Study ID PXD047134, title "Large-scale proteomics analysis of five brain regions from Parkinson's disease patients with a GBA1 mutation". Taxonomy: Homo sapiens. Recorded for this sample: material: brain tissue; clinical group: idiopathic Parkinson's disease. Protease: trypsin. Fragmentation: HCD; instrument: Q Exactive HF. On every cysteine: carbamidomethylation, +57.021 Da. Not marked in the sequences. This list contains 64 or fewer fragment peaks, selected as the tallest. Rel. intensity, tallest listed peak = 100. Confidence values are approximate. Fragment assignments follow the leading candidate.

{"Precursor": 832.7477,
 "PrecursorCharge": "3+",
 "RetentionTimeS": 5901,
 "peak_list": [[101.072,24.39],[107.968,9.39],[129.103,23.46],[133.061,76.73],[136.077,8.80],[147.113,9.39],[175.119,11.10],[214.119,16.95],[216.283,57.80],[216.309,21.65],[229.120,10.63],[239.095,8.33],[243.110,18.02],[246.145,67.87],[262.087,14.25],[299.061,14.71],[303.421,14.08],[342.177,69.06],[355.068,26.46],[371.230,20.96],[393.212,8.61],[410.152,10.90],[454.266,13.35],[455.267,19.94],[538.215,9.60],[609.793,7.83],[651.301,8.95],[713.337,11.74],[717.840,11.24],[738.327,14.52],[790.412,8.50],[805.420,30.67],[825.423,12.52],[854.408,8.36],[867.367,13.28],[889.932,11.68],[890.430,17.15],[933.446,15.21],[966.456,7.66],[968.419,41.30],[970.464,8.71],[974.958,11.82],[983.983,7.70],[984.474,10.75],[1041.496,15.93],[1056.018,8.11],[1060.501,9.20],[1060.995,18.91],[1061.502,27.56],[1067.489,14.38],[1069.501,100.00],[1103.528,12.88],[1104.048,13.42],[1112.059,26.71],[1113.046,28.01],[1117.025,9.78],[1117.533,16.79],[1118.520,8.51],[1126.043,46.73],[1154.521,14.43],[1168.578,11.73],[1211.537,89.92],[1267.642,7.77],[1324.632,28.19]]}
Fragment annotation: y1 at 133.061; y2 at 246.145; y10 at 1041.496; b3 at 371.230; b7 at 825.423; b11 at 1168.578; b12 at 1267.642; b16 2+ at 854.408; b17 2+ at 889.932; b18 2+ at 933.446; b19 2+ at 983.983; b21 2+ at 1069.501; b22 2+ at 1126.043; y2-NH3 at 229.120; b19-H2O 2+ at 974.958; b21-H2O 2+ at 1060.501; b21-NH3 2+ at 1060.995; b22-H2O 2+ at 1117.025; b22-NH3 2+ at 1117.533; Q immonium at 101.072; b17 2+ 13C at 890.430; b21-NH3 2+ 13C at 1061.502
Peptide matches:
#1 KIEPELDGSAQVTSHDASTNGLIN: 0.99
Mods: none
Formula: C104H170N30O41
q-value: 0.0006
Protein match: Glucose-6-phosphate isomerase (GPI, P06744)
Position in protein: 524-547
Protein's organism: Homo sapiens
Specificity: one end was not made by the enzyme
Stretches of unproven order: K1-E3, P4-D7, G8-Q11, T13-S14, H15-D16, N20-G21